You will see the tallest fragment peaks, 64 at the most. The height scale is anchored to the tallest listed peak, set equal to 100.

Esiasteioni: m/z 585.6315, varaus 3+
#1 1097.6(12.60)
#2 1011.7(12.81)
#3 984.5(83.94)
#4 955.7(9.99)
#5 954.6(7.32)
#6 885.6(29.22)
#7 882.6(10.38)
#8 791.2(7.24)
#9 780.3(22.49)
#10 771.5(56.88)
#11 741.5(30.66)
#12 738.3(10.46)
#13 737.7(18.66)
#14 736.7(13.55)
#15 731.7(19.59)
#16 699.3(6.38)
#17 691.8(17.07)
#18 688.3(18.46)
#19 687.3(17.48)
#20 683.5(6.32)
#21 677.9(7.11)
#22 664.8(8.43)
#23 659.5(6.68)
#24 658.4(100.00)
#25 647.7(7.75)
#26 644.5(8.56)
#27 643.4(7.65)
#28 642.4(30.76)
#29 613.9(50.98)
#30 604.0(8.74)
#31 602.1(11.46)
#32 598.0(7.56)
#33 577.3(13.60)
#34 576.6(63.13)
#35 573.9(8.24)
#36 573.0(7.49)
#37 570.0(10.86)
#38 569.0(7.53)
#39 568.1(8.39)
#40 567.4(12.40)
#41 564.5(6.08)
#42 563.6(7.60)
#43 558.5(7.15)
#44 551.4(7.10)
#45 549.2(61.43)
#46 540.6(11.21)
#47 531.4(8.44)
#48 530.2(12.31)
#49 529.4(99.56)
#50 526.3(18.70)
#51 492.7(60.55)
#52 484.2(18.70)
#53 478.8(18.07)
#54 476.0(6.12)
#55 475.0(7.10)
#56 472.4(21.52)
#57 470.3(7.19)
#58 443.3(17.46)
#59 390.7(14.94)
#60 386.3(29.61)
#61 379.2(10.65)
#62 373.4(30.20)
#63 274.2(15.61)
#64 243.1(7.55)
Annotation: 274.2: y2 +VR; 373.4: y3 +V; 472.4: y4 +V; 529.4: y5 +G; 658.4: y6 +E; 771.5: y7 +I; 386.3: y7++; 243.1: b2 +[+57.0215]-GQ; 885.6: b7; 443.3: b7++; 984.5: b8 +V; 492.7: b8++; 1097.6: b9 +I; 549.2: b9++; 613.9: b10++ +E; 642.4: b11++ +G; 691.8: b12++ +V; 741.5: b13++ +V; 791.2: b14++ +V; 659.5: y6 isotope
Likeliest peptide: [+57.0215]-GQFHENDVIEGVVVR
Assignment confidence: 0.40
Alternatives: GQFHEND[+57.0215]VIEGVVVR [0.10]; GQFHE[+57.0215]NDVIEGVVVR [0.05]
The fragments leave the site open.
Neutral mass: 1753.873 Da

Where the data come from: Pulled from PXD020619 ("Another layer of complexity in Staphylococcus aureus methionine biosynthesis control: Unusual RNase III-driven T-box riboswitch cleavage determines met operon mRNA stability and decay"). Sample origin: Staphylococcus aureus subsp. aureus str. Newman. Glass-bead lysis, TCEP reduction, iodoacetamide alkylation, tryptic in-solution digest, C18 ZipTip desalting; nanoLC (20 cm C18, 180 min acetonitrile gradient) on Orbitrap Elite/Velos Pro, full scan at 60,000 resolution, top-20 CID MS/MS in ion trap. Experimental condition: strain: Newman; material: cells; medium: chemically defined medium without methionine; treatment: methionine addition after methionine deprivation; dose: 10 mM methionine; time: 60 min after methionine addition; method: Orbitrap Elite, label-free. Proteins were proteolysed with trypsin. The fragmentation method was CID. MS2 resolution: low (0.5 m/z tolerance).